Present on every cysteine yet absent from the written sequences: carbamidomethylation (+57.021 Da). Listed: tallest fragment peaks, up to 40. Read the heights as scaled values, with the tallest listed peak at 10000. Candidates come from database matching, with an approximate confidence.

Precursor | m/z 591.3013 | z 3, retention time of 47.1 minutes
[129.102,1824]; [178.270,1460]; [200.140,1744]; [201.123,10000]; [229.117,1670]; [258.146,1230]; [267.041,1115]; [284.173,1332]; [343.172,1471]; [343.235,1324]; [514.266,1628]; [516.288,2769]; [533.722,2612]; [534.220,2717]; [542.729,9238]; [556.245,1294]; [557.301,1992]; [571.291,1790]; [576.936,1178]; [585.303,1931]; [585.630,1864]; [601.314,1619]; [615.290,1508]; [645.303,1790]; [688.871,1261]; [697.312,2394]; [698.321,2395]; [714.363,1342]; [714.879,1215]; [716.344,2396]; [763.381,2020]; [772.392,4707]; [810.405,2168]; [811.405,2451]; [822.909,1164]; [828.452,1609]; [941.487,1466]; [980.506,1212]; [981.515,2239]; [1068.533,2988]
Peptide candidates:
1. DLDDLKKEVAMTEHK, secure
Modifications: none; Theoretical neutral mass: 1770.8822 Da; Precursor mass error: -0.1 ppm; Cleavages seen: 7 of 14; Taxon: Mus musculus
Interpreted peaks: y1-H2O at 129.102, a2 at 201.123, b2 at 229.117, y2 at 284.173, y4 at 514.266, precursor-H2O^3 at 585.303, precursor-NH3^3 at 585.630, y5 at 645.303, y6-H2O at 698.321, y12^2 at 714.879, y6 at 716.344, y13-H2O^2 at 763.381, y13^2 at 772.392, b7-NH3 at 811.405, b7 at 828.452
Probably co-isolated: ISGLIYEETR, 2+, precursor 590.81. Ions: b3 at 258.146, y5 at 697.312, y6 at 810.405, y8 at 980.506

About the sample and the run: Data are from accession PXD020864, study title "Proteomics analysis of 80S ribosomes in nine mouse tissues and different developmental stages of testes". Sample source (organism): Mus musculus. Conditions of this sample: material: brain; time: adult; extract: 80S ribosome (monosome) proteins. Enzyme used for proteolysis: trypsin. Acquired on Orbitrap Fusion Lumos with HCD.